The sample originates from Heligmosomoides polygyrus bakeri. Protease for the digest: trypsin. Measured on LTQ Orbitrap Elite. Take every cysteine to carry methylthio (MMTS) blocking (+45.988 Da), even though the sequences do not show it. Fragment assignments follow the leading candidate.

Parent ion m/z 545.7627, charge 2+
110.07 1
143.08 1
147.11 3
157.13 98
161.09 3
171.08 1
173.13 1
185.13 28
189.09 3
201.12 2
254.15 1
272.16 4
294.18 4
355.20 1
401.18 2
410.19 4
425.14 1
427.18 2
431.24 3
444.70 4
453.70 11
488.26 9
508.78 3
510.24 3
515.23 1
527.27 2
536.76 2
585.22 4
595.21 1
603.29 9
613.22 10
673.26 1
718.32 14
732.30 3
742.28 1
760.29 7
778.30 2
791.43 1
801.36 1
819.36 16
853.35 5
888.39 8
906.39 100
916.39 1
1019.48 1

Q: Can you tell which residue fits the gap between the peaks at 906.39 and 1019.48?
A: They sit 113.09 apart, and that matches leucine or isoleucine (L/I) (residue mass 113.08).

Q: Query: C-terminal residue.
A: Lysine, i.e. K.

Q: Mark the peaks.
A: y_8 = 906.39, a_2 = 157.13, b_2 = 185.13, y_7 = 819.36, y_6 = 718.32, y_8^2 = 453.70, y_4 = 488.26, y_5 = 603.29, y_8-H2O = 888.39, y_2 = 294.18, y_8-H2O^2 = 444.70, y_7^2 = 410.19, b_3 = 272.16, y_9^2 = 510.24, y_3 = 431.24, y_1 = 147.11, int ST = 189.09, int ST-CO = 161.09, p-H2O^2 = 536.76, y_7-H2O^2 = 401.18, int IS = 201.12, b_3-H2O = 254.15, int DDGH = 425.14, y_7-H2O = 801.36, immonium H = 110.07, int IS-CO = 173.13, int ST-H2O = 171.08, y_9 = 1019.48, b_4-H2O = 355.20

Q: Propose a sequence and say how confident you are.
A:
1. AISTDDGHFK | 0.99

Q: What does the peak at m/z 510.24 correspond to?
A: The peak at m/z 510.24 comes from y_9^2, that is, the last 9 residues (ISTDDGHFK), charge 2+.

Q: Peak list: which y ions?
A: y1, y2, y3, y4, y5, y6, y7, y8 and y9.

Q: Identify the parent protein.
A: Salivary lipocalin (HPBE_LOCUS12872, A0A183FWN8), residues 71 to 80.

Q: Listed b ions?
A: b2 and b3.